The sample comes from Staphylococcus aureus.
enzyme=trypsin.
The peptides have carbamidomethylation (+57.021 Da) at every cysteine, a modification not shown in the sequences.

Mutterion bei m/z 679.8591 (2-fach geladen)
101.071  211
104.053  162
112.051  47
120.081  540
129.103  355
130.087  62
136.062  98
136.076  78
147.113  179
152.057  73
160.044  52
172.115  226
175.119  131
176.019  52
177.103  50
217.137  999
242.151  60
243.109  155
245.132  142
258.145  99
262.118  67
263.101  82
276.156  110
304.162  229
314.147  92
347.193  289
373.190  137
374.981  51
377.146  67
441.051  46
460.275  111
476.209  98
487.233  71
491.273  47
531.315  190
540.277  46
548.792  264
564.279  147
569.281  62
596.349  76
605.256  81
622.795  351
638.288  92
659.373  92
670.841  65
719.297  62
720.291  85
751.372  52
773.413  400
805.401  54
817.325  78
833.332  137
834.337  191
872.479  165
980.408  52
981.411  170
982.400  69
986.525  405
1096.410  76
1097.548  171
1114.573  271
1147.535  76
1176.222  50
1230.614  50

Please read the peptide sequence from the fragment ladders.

Precursor m/z = 679.8591, charge = 2+, neutral mass = 1357.704 Da.

In the y series, reading runs from the C-terminus and begins at water plus a proton (19.018):
y1 147.113: +128.095 = K
y2 276.156: +129.043 = E
y3 347.193: +71.037 = A
y4 460.275: +113.082 = L/I
y5 531.315: +71.040 = A
y6 659.373: +128.058 = Q
y7 773.413: +114.040 = N
y8 872.479: +99.066 = V
y9 986.525: +114.046 = N
y10 1114.573: +128.048 = Q
Step from the last y ion to MH+: 244.14 = a gap consistent with F + P, or L/I + M

The b-ion series, read from the N-terminus, with a start of 1.007 (one proton):
b2 245.132: +244.125 = a gap consistent with F + P, or L/I + M
b3 373.190: +128.058 = Q
b4 487.233: +114.043 = N

These singly charged ions give only part of the sequence: {244.125}QNVNQALAEK. Leu and Ile weigh the same, so both are written L.

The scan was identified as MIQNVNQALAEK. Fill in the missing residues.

244.125 Da is MI, whose residues add up to 244.125.
Calculated mass 1357.702 Da; observed 1357.704 Da.

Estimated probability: 99%
Matched peaks: 101.071 [Imm-Q], 104.053 [Imm-M], 129.103 [y1-18], 130.087 [y1-17], 147.113 [y1], 217.137 [a2], 242.151 [IQ internal], 243.109 [QN internal], 245.132 [b2], 258.145 [y2-18], 276.156 [y2], 314.147 [NQA internal], 347.193 [y3], 373.190 [b3], 460.275 [y4], 487.233 [b4], 531.315 [y5], 548.792 [y10-18^2], 569.281 [b5-17], 659.373 [y6], 773.413 [y7], 872.479 [y8], 986.525 [y9], 1097.548 [y10-17], 1114.573 [y10]
Probably co-isolated: GGFDFNNEGDER (2+), giving 175.119 [y1], 262.118 [b3], 304.162 [y2], 377.146 [b4], 476.209 [y4], 605.256 [y5], 719.297 [y6], 833.332 [y7], 980.408 [y8]